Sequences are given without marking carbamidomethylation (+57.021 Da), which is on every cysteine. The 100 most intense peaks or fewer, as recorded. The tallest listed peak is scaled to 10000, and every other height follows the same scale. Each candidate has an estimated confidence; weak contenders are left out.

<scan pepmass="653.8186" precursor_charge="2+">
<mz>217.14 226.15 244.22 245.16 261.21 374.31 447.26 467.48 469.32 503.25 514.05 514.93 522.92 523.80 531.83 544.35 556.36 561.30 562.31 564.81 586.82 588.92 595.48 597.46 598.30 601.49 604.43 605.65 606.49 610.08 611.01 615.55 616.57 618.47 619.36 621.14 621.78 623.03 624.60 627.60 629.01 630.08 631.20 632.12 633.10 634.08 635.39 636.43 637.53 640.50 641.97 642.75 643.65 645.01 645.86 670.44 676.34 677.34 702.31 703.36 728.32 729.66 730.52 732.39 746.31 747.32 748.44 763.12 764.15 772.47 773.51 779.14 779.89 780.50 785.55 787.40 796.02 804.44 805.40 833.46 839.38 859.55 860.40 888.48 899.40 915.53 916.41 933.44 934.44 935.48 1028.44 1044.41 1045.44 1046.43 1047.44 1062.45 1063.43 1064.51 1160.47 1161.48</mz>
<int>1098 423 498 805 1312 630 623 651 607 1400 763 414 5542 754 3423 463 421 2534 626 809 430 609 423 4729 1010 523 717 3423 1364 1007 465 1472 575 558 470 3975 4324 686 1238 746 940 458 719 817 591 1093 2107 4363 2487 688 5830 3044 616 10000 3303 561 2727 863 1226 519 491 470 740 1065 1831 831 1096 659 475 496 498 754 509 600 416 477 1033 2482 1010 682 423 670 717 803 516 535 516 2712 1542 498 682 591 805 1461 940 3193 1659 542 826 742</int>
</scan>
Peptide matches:
1. LMEEKDNSVNK	high, 99%
Mods: none
Precursor mass error: -0.6 ppm
Matched intensity: 46%
Bonds covered: 9 of 10
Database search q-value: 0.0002
Observed mass: 1305.623 Da
Residues whose order the peaks leave open: S8-V9
Fragment annotation: y2 261.21, y4 447.26, y5 561.30, y6 676.34, y7 804.44, y8 933.44, y9 1062.45, y9^2 531.83, y10^2 597.46, b2 245.16, b3 374.31, b4 503.25, b6 746.31, b7 860.40, b9 1046.43, b10 1160.47, y2-NH3 244.22, y5-NH3 544.35, y7-NH3 787.40, y8-H2O 915.53, y9-H2O 1044.41, y9-NH3 1045.44, y9-H2O^2 522.92, b6-H2O 728.32, b9-H2O 1028.44, a2 217.14, parent-H2O^2 645.01, y5 isotope 562.31, y6 isotope 677.34, b6 isotope 747.32, y7 isotope 805.40, y8 isotope 934.44, b9 isotope 1047.44, y9 isotope 1063.43, b10 isotope 1161.48

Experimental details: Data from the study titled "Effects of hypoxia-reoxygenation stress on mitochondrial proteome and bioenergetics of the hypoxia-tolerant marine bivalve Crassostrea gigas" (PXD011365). The analysed material came from Magallana gigas. The sample: material: gill mitochondria; extract: phosphoprotein-enriched mitochondrial proteins. Proteolysis was carried out with trypsin. Fragment m/z values are accurate only to about 0.5.